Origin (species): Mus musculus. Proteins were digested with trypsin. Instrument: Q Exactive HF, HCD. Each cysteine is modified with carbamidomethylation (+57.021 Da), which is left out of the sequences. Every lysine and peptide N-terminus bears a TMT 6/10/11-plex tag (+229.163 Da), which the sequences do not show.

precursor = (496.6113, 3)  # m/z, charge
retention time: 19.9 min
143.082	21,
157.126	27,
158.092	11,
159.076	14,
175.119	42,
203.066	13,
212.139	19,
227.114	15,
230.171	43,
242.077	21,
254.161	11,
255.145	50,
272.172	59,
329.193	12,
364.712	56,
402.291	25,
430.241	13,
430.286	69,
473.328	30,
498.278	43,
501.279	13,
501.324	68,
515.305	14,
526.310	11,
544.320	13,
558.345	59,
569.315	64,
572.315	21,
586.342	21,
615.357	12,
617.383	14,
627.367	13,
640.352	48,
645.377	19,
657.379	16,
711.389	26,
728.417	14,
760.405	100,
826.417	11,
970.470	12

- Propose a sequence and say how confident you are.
    ERAAANEQLTR | probable

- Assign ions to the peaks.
  569.315: b3-NH3
558.345: a3
364.712: b5++
640.352: b4-NH3
498.278: b2-NH3
175.119: y1
711.389: b5-NH3
586.342: b3
657.379: b4
515.305: b2
728.417: b5
329.193: b4++
158.092: y1-NH3

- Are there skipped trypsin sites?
  1, on the C-terminal side of R2.

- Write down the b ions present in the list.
  b2, b3, b4 and b5.